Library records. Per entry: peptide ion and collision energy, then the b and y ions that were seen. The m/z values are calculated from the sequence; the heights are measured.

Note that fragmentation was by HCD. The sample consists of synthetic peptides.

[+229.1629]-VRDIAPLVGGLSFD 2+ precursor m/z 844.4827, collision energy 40
1407.85, 2 = b12
1320.82, 1 = b11
1207.74, 27 = b10
1150.71, 7 = b9
1093.69, 8 = b8
994.62, 33 = b7
904.48, 1 = y9
881.54, 4 = b6
784.49, 27 = b5
713.45, 10 = b4
704.43, 4 = b12 2+
660.91, 8 = b11 2+
604.37, 94 = b10 2+
600.37, 32 = b3
575.86, 65 = b9 2+
547.35, 42 = b8 2+
497.82, 100 = b7 2+
485.34, 11 = b2
368.15, 5 = y3
329.24, 9 = b1
281.11, 41 = y2
134.04, 2 = y1

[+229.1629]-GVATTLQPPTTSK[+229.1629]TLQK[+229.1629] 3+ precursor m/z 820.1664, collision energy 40
1558.96, 23 = y10
1461.90, 18 = y9
1364.85, 8 = y8
1263.80, 6 = y7
1162.76, 13 = y6
900.54, 84 = b7
779.98, 78 = y10 2+
772.48, 61 = b6
731.46, 36 = y9 2+
718.47, 21 = y4
682.93, 7 = y8 2+
659.39, 100 = b5
632.41, 9 = y7 2+
617.42, 19 = y3
581.88, 7 = y6 2+
558.34, 48 = b4
538.37, 4 = y5 2+
504.33, 25 = y2
457.30, 38 = b3
386.26, 54 = b2
376.28, 74 = y1
287.19, 31 = b1

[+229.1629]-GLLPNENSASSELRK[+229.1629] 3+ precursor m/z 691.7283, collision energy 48
948.57, 1 = y6
853.50, 2 = b6
724.46, 7 = b5
645.46, 4 = y3
532.38, 1 = y2
513.36, 62 = b3
400.28, 100 = b2
376.28, 33 = y1
323.23, 6 = y3 2+
287.19, 92 = b1

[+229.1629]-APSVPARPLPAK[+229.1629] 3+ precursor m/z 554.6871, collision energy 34
1078.69, 2 = y8
681.43, 100 = y11 2+
657.45, 3 = y4
643.89, 2 = b11 2+
632.90, 3 = y10 2+
589.38, 3 = y9 2+
584.36, 40 = b4
559.85, 6 = b9 2+
544.37, 61 = y3
539.85, 13 = y8 2+
503.31, 1 = b8 2+
485.29, 7 = b3
455.81, 2 = y6 2+
454.78, 61 = b7 2+
447.31, 6 = y2
377.75, 1 = y5 2+
376.28, 11 = y1
301.21, 60 = b1
272.69, 14 = y3 2+

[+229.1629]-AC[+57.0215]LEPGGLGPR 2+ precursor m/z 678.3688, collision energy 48
1084.57, 1 = b9
1055.53, 5 = y10
1027.54, 1 = b8
914.46, 12 = b7
895.50, 4 = y9
857.44, 8 = b6
800.42, 3 = b5
782.42, 4 = y8
703.36, 48 = b4
653.37, 77 = y7
574.32, 37 = b3
556.32, 5 = y6
499.30, 7 = y5
461.24, 100 = b2
442.28, 7 = y4
329.19, 23 = y3
327.19, 2 = y7 2+
301.21, 82 = b1
272.17, 24 = y2
175.12, 40 = y1

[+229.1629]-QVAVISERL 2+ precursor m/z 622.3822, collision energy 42
956.56, 7 = b7
886.54, 17 = y8
827.52, 9 = b6
787.47, 16 = y7
740.49, 24 = b5
716.43, 7 = y6
627.40, 96 = b4
617.36, 8 = y5
556.83, 11 = b8 2+
528.33, 100 = b3
504.28, 15 = y4
457.30, 50 = b2
417.25, 6 = y3
358.23, 96 = b1
288.20, 39 = y2

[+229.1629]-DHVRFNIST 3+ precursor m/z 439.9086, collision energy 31
998.54, 3 = b6
599.83, 5 = b8 2+
581.32, 2 = b3
556.31, 9 = b7 2+
499.77, 100 = b6 2+
482.26, 4 = b2
442.75, 3 = b5 2+
369.22, 4 = b4 2+
345.20, 6 = b1
207.10, 3 = y2
120.07, 11 = y1

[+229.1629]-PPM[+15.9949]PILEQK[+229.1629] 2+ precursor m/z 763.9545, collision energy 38
1200.69, 6 = y8
956.60, 100 = y6
859.55, 6 = y5
746.46, 59 = y4
633.38, 65 = y3
571.31, 18 = b3
504.33, 100 = y2
424.28, 12 = b2
376.28, 88 = y1
327.22, 35 = b1

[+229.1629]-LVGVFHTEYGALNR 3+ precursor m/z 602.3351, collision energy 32
1207.59, 3 = y10
1060.52, 10 = y9
923.46, 73 = y8
882.54, 5 = b6
822.41, 41 = y7
745.48, 100 = b5
702.38, 8 = b11 2+
693.37, 52 = y6
666.86, 9 = b10 2+
638.35, 7 = b9 2+
598.41, 68 = b4
556.82, 16 = b8 2+
530.76, 16 = y9 2+
530.30, 36 = y5
499.34, 22 = b3
492.30, 43 = b7 2+
473.28, 7 = y4
441.77, 32 = b6 2+
402.25, 3 = y3
343.25, 13 = b1
289.16, 3 = y2
265.66, 2 = y5 2+
175.12, 20 = y1

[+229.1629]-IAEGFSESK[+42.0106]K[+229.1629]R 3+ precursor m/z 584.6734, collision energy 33
1050.53, 4 = b8
963.50, 22 = b7
834.46, 16 = b6
789.45, 53 = b10 2+
747.42, 26 = b5
705.38, 100 = y10 2+
669.86, 20 = y9 2+
605.34, 65 = y8 2+
600.36, 30 = b4
576.83, 4 = y7 2+
543.33, 34 = b3
503.30, 6 = y6 2+
459.78, 4 = y5 2+
414.29, 16 = b2
395.26, 96 = y4 2+
351.74, 7 = y3 2+
343.25, 36 = b1
266.69, 3 = y2 2+
175.12, 37 = y1